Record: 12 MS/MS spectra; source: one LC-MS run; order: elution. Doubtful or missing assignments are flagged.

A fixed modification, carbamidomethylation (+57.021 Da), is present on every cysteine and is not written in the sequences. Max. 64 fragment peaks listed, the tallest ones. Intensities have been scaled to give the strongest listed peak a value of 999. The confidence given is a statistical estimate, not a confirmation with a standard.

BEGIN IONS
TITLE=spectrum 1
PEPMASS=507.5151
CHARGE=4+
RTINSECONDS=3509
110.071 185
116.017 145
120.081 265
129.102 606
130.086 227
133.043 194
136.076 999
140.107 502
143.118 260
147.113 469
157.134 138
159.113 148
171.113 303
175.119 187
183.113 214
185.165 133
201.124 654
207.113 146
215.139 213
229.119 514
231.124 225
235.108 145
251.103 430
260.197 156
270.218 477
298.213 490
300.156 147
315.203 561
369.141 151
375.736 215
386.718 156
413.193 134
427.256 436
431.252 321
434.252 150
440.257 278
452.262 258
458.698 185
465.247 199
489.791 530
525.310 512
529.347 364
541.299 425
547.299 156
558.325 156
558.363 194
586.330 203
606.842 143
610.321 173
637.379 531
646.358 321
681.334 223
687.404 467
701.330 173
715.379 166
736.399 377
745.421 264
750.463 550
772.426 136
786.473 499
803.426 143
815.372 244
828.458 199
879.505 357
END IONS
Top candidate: (+56.03)-KLENCNYAVELGKHPAK
Assignment confidence: about even
Close rivals: K(+56.03)LENCNYAVELGKHPAK [about even]
The peaks do not settle the modification site.
Ion assignments for the first candidate: 110.071 = imm H | 129.102 = y1-18 | 130.086 = y1-17 | 133.043 = imm C(cam) | 136.076 = imm Y | 143.118 = int. AV-28 | 147.113 = y1 | 157.134 = a1 | 171.113 = int. AV | 201.124 = y2-17 | 207.113 = int. YA-28 | 229.119 = int. VE | 235.108 = int. YA | 270.218 = a2 | 298.213 = b2 | 300.156 = int. AVE | 315.203 = y3 | 375.736 = y7(2+) | 427.256 = b3 | 431.252 = y8-18(2+) | 434.252 = y4-18 | 440.257 = y8(2+) | 452.262 = y4 | 489.791 = y9(2+) | 525.310 = y10(2+) | 541.299 = b4 | 606.842 = y11(2+) | 637.379 = y6 | 701.330 = b5 | 750.463 = y7 | 815.372 = b6 | 879.505 = y8

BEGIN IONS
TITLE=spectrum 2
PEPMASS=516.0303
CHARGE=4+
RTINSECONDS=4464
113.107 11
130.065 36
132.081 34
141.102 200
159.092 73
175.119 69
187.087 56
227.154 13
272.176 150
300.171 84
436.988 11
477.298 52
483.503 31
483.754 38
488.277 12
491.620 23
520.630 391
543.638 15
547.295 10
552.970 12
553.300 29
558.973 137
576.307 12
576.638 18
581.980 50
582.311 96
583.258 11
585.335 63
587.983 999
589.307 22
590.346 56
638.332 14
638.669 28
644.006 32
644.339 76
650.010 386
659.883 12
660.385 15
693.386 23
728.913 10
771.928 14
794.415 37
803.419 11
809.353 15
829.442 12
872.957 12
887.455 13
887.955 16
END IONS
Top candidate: LWSN(+0.98)SHRPELVRPALER
Assignment confidence: highly likely
Close rivals: none
Mass error: +0.3 ppm
Backbone bonds with an ion: 10 of 16
Ion assignments: 159.092 = imm W | 175.119 = y1 | 272.176 = a2 | 300.171 = b2 | 477.298 = y8(2+) | 488.277 = y4 | 491.620 = y12(3+) | 520.630 = y13(3+) | 558.973 = y14(3+) | 585.335 = y5 | 587.983 = y15(3+) | 590.346 = y10(2+) | 650.010 = y16(3+) | 659.883 = y11-17(2+) | 660.385 = y11-17(2+) M+1 | 771.928 = y13-17(2+) | 829.442 = y14-17(2+) | 872.957 = y15-17(2+)

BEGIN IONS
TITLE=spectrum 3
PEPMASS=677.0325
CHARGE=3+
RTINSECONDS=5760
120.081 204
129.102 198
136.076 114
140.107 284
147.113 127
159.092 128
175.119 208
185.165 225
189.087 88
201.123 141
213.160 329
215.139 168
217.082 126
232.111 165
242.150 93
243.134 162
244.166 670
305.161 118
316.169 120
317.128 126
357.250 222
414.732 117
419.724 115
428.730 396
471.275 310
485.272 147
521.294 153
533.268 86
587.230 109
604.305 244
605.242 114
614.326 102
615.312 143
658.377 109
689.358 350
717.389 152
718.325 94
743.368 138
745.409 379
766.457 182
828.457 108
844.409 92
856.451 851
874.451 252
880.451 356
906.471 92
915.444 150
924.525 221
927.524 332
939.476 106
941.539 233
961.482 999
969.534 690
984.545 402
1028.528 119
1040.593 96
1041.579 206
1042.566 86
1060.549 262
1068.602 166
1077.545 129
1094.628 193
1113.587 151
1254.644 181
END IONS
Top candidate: IETRDGK(+56.03)LVSESSDVLPK
Assignment confidence: highly likely
Close rivals: none
Mass error: +0.9 ppm
Backbone bonds with an ion: 11 of 17
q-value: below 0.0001
Ion assignments: 129.102 = y1-18 | 147.113 = y1 | 185.165 = int. LV-28 | 189.087 = int. SE-28 | 213.160 = int. LV | 215.139 = a2 | 217.082 = int. SE | 242.150 = int. GK(+56.03) | 243.134 = b2 | 244.166 = y2 | 357.250 = y3 | 419.724 = b7-18(2+) | 428.730 = b7(2+) | 485.272 = b8(2+) | 615.312 = b5 | 658.377 = y6 | 745.409 = y7 | 828.457 = a7 | 856.451 = b7 | 874.451 = y8 | 941.539 = a8 | 961.482 = y9 | 969.534 = b8 | 1060.549 = y10 | 1068.602 = b9

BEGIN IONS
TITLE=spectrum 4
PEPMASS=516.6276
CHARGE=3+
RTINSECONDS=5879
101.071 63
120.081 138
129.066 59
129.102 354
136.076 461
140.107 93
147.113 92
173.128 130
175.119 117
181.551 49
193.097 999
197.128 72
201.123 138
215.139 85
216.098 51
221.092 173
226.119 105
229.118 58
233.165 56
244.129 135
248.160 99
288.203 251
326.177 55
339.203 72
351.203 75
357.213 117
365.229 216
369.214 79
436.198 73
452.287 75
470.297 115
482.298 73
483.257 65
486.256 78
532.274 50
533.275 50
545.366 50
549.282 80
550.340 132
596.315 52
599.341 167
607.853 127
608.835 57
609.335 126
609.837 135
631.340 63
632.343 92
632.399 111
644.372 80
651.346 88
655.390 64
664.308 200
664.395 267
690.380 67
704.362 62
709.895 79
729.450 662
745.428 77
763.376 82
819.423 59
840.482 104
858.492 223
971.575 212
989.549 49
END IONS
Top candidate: GYLDKLEPSK(+56.03)ITK
Assignment confidence: highly likely
Close rivals: none
Mass error: +0.2 ppm
Backbone bonds with an ion: 10 of 12
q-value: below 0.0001
Ion assignments: 129.102 = y1-18 | 136.076 = imm Y | 147.113 = y1 | 193.097 = a2 | 197.128 = int. IT-18 | 201.123 = int. LD-28 | 215.139 = int. IT | 221.092 = b2 | 229.118 = int. LD | 244.129 = int. DK | 248.160 = y2 | 351.203 = int. PSK(+56.03)-18 | 357.213 = int. LDK | 365.229 = y6(2+) | 369.214 = int. PSK(+56.03) | 470.297 = int. LDKL | 482.298 = int. PSK(+56.03)I | 486.256 = int. DKLE | 545.366 = y4 | 550.340 = y9(2+) | 599.341 = y10-17(2+) | 607.853 = y10(2+) | 632.399 = y5 | 655.390 = y11-18(2+) | 664.395 = y11(2+) | 690.380 = b6 | 729.450 = y6 | 819.423 = b7 | 840.482 = y7-18 | 858.492 = y7 | 971.575 = y8

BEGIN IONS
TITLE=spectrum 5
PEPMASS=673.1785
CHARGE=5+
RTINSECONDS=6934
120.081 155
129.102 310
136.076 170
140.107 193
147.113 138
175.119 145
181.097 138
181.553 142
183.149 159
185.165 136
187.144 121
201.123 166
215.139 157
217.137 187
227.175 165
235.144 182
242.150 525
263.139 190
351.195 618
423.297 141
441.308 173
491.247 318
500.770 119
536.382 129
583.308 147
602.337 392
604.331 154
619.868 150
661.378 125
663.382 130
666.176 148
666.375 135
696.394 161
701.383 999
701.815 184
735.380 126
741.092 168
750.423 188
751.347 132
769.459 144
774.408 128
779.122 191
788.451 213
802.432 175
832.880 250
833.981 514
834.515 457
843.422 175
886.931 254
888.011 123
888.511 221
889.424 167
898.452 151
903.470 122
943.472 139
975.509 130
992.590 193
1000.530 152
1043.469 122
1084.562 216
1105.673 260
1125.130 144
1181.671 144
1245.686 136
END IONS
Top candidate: IGPK(+56.03)KPLPDHVSIVEPKDEILPTTPISEQK
Assignment confidence: less likely
Close rivals: IGPKK(+56.03)PLPDHVSIVEPKDEILPTTPISEQK [less likely]
The peaks do not settle the modification site.
Ion assignments for the first candidate: 129.102 = y1-18 | 147.113 = y1 | 351.195 = y6(2+) | 491.247 = y4 | 500.770 = y9(2+) | 583.308 = int. PKDEI | 604.331 = y5 | 619.868 = b11(2+) | 663.382 = b12(2+) | 696.394 = int. PKDEIL | 701.383 = y6 | 750.423 = b20(3+) | 769.459 = b14(2+) | 802.432 = y7 | 833.981 = b15(2+) | 1000.530 = y9 | 1125.130 = b20(2+) | 1181.671 = b21(2+)

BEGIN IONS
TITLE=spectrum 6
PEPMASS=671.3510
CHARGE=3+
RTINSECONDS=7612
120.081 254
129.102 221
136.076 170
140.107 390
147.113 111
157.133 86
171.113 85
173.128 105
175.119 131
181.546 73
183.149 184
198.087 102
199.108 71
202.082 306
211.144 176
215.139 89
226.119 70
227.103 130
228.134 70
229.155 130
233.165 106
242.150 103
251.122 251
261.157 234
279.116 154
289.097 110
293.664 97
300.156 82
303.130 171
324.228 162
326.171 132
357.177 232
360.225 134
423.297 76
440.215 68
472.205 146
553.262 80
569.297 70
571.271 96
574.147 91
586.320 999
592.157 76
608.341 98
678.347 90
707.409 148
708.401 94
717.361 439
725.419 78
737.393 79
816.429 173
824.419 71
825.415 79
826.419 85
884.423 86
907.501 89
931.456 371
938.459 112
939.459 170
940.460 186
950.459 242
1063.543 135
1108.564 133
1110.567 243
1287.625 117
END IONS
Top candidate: SNTPILVDGK(+56.03)DVMPEVNK
Assignment confidence: highly likely
Close rivals: none
Mass error: +0.8 ppm
Backbone bonds with an ion: 10 of 17
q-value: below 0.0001
Ion assignments: 129.102 = y1-18 | 147.113 = y1 | 202.082 = b2 | 261.157 = y2 | 293.664 = y5(2+) | 303.130 = b3 | 324.228 = int. PIL | 326.171 = int. PEV | 357.177 = int. DGK(+56.03) | 360.225 = y3 | 423.297 = int. PILV | 440.215 = int. PEVN | 472.205 = int. DGK(+56.03)D | 569.297 = y5-17 | 586.320 = y5 | 608.341 = b6-18 | 707.409 = b7-18 | 717.361 = y6 | 725.419 = b7 | 816.429 = y7 | 931.456 = y8 | 1287.625 = y11

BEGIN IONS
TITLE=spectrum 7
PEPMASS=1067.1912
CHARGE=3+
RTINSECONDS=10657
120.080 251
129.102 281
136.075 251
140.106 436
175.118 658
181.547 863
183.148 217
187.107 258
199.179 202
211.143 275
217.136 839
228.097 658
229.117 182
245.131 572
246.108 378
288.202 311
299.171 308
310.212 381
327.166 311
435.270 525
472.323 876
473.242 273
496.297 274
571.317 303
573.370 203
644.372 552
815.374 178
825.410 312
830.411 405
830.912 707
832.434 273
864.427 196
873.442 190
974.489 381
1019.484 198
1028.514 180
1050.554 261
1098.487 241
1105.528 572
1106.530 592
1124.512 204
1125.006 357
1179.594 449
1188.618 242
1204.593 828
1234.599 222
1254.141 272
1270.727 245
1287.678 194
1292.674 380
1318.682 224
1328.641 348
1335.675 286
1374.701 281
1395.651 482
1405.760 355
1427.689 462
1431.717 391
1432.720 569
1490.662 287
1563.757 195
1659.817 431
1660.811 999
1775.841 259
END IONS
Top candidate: SGTVPTPLVVGLGAACEVAQQEMEYDHK(+56.03)R as its M+1 isotope
Assignment confidence: about even
Close rivals: none
Ion assignments: 136.075 = imm Y | 175.118 = y1 | 228.097 = b3-18 | 246.108 = b3 | 327.166 = b4-18 | 496.297 = y3 | 1124.512 = y19(2+) | 1125.006 = y19(2+) M+1 | 1328.641 = y23(2+) | 1427.689 = y25(2+) | 1490.662 = y11

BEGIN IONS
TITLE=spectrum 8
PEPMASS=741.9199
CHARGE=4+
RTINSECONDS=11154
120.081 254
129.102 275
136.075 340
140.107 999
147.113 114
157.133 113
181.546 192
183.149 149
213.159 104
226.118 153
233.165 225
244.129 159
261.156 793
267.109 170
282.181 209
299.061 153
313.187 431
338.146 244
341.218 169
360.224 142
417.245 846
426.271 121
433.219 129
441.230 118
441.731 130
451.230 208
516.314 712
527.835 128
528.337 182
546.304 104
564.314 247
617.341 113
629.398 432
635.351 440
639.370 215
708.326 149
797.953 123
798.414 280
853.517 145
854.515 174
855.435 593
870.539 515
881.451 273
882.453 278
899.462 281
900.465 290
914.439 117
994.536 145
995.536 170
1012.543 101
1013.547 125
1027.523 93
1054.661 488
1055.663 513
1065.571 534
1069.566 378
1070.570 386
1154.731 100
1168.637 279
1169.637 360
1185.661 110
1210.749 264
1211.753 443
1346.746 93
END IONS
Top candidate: IFTPLLHQIELEK(+56.03)PK(+56.03)PIPYIYGSR
Assignment confidence: less likely
Close rivals: none
Ion assignments: 120.081 = imm F | 136.075 = imm Y | 233.165 = a2 | 261.156 = b2 | 855.435 = y7 | 1065.571 = y9 | 1346.746 = y11

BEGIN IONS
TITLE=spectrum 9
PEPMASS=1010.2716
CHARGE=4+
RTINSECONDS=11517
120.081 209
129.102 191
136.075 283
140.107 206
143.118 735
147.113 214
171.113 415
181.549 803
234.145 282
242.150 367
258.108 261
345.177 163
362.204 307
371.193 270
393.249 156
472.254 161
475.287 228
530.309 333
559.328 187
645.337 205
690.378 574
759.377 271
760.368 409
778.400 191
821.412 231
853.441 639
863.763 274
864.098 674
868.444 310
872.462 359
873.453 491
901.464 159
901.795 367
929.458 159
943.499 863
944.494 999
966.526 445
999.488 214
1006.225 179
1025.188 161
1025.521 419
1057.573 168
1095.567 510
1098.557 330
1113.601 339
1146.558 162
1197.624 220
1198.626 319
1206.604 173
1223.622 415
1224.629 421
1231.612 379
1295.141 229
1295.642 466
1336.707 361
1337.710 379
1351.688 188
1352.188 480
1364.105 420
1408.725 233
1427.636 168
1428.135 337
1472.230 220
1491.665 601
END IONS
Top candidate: GITGVEDKESWHGKPLPK(+56.03)NMAEQIIQEIYSQIQSK
Assignment confidence: less likely
Close rivals: GITGVEDKESWHGK(+56.03)PLPKNMAEQIIQEIYSQIQSK [less likely]
The peaks do not settle the modification site.
Ion assignments for the first candidate: 129.102 = y1-18 | 136.075 = imm Y | 143.118 = a2 | 147.113 = y1 | 171.113 = b2 | 234.145 = y2 | 345.177 = y3-17 | 362.204 = y3 | 371.193 = int. EQI | 475.287 = y4 | 690.378 = y6 | 853.441 = y7 | 863.763 = b23(3+) | 864.098 = b23(3+) M+1 | 901.464 = b24(3+) | 901.795 = b24(3+) M+1 | 929.458 = b9 | 966.526 = y8 | 1095.567 = y9 | 1206.604 = y10-17 | 1223.622 = y10 | 1224.629 = y10 M+1 | 1295.141 = b23(2+) | 1295.642 = b23(2+) M+1 | 1336.707 = y11 | 1337.710 = y11 M+1 | 1351.688 = b24(2+) | 1352.188 = b24(2+) M+1

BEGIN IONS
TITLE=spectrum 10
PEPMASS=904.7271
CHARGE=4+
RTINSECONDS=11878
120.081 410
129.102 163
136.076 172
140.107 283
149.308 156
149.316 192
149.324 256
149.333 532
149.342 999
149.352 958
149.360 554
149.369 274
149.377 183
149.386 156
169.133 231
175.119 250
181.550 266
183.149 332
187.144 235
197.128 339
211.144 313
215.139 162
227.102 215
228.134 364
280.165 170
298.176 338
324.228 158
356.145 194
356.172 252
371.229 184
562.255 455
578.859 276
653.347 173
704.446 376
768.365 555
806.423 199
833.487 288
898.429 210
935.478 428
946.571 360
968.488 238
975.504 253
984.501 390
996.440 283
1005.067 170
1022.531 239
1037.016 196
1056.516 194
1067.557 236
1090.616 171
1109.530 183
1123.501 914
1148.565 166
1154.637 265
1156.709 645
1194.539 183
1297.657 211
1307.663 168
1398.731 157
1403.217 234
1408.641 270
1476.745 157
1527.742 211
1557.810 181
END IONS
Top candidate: AFHPDLEFVGK(+56.03)FLKPLLIGELAPEEPSQDHGK as its M+1 isotope
Assignment confidence: about even
Close rivals: none
Ion assignments: 120.081 = imm F | 129.102 = y1-18 | 324.228 = int. PLL | 356.145 = int. PEE | 356.172 = b3 | 562.255 = y10(2+) | 768.365 = y7 | 1005.067 = b17(2+) | 1056.516 = b9 | 1123.501 = y10 | 1154.637 = b20(2+) | 1194.539 = y11 | 1297.657 = b11 | 1557.810 = b13

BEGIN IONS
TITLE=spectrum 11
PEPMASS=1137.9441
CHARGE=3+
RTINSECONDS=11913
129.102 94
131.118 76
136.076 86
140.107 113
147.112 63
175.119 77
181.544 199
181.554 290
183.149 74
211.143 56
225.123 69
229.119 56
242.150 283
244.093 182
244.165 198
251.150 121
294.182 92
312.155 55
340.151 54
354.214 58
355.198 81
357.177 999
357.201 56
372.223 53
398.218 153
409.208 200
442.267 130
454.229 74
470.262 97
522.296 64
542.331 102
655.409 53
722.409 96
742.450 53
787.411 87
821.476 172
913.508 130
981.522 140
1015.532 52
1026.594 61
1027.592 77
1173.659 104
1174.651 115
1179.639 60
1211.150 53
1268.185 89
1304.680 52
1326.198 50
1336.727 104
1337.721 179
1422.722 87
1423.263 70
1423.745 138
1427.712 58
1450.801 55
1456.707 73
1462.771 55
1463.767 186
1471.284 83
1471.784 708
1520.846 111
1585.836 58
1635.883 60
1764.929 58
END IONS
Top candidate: IQDLPPVDLSLVNKDEN(+0.98)AIYFLGNSLGLQPK
Assignment confidence: about even
Close rivals: IQDLPPVDLSLVN(+0.98)KDENAIYFLGNSLGLQPK [less likely]
The peaks do not settle the modification site.
Ion assignments for the first candidate: 129.102 = y1-18 | 136.076 = imm Y | 147.112 = y1 | 183.149 = int. LP-28 | 211.143 = int. LP | 225.123 = b2-17 | 229.119 = int. DL | 242.150 = b2 | 244.093 = int. QD | 244.165 = y2 | 294.182 = int. PPV | 312.155 = int. PVD | 340.151 = b3-17 | 354.214 = y3-18 | 355.198 = y3-17 | 357.177 = b3 | 372.223 = y3 | 409.208 = int. PPVD | 442.267 = a4 | 454.229 = int. QDLP | 470.262 = b4 | 522.296 = int. PPVDL | 542.331 = y5 | 655.409 = y6 | 742.450 = y7 | 913.508 = y9 | 1026.594 = y10 | 1027.592 = y10 M+1 | 1173.659 = y11 | 1174.651 = b11-17 | 1211.150 = y22(2+) | 1336.727 = y12 | 1423.263 = y26(2+) | 1462.771 = y27-18(2+) | 1471.784 = y27(2+) | 1520.846 = y14 | 1585.836 = y29(2+) | 1635.883 = y15 | 1764.929 = y16

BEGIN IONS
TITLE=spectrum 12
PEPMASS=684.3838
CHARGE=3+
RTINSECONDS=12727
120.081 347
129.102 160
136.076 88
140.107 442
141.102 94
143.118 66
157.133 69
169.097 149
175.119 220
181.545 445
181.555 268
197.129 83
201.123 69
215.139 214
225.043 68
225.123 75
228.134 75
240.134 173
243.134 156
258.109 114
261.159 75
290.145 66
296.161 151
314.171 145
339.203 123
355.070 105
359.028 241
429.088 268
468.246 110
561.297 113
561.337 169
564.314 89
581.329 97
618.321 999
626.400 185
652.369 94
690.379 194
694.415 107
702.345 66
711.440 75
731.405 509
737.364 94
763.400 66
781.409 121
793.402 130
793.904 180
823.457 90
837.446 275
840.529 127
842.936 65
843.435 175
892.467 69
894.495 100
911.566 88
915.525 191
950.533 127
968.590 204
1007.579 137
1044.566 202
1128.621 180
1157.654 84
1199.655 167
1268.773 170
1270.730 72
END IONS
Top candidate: ELAPLQELIEK(+56.03)LGSK(+56.03)DR
Assignment confidence: highly likely
Close rivals: none
Mass error: -0.7 ppm
Backbone bonds with an ion: 12 of 16
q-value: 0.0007
Ion assignments: 175.119 = y1 | 215.139 = a2 | 225.123 = b2-18 | 243.134 = b2 | 290.145 = y2 | 296.161 = b3-18 | 314.171 = b3 | 339.203 = int. PLQ | 468.246 = int. PLQE | 561.297 = y4 | 581.329 = int. PLQEL | 618.321 = y5 | 652.369 = b6 | 694.415 = int. PLQELI | 731.405 = y6 | 763.400 = b7-18 | 781.409 = b7 | 894.495 = b8 | 915.525 = y7 | 1007.579 = b9 | 1044.566 = y8 | 1157.654 = y9 | 1270.730 = y10

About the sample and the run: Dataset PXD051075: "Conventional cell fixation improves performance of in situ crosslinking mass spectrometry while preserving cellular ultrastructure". Species in the dataset: Escherichia coli and Homo sapiens. Protease for the digest: trypsin. Fragment spectra were generated by HCD and measured on Orbitrap Eclipse.